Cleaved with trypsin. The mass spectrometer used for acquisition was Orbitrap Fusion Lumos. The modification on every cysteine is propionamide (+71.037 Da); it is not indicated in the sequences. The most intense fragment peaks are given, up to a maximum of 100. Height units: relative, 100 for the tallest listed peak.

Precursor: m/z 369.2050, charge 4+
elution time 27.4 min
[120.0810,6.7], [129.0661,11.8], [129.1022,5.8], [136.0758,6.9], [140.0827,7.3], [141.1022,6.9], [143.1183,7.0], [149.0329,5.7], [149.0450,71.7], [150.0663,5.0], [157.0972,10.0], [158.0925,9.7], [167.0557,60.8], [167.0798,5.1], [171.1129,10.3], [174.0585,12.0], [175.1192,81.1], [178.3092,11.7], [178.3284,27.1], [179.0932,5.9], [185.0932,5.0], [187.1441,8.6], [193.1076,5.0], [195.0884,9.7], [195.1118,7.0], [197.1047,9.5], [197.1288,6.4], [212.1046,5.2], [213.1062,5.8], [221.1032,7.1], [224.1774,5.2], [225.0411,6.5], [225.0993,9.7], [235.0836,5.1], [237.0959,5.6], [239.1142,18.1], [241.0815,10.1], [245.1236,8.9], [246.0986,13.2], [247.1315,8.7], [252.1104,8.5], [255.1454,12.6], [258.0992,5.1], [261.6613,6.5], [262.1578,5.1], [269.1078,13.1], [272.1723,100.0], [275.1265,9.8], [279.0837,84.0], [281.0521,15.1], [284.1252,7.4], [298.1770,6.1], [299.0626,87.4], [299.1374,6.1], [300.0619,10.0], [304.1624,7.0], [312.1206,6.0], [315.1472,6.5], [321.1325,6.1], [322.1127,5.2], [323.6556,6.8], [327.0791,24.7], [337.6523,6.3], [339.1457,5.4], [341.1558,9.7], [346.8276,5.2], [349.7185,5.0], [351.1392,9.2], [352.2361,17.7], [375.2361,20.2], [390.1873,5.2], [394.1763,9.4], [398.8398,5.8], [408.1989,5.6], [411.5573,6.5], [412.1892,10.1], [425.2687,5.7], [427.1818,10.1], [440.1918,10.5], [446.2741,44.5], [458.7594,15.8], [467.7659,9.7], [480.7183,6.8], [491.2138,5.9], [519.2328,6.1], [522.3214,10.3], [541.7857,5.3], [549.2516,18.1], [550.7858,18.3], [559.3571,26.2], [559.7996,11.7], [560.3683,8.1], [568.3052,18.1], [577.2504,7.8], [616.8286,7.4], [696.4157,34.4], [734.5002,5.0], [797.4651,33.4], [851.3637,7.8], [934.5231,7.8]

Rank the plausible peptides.
#1 LGAPSNHTHLALSR: near certain, 99%

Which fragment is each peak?
- y(1), 175.12
- y(4), 446.27
- y(6), 696.42
- y(7), 797.47
- y(5), 559.36
- y(3), 375.24
- y(10)^2+, 568.31
- y(8)-H2O^2+, 458.76
- internal SNHT, 440.19
- b(2), 171.11
- y(8)^2+, 467.77
- y(1)-NH3, 158.09
- y(2)-NH3, 245.12
- y(8), 934.52
- y(11)^2+, 616.83
- a(2), 143.12
- y(11)^3+, 411.56
- internal PSN, 299.14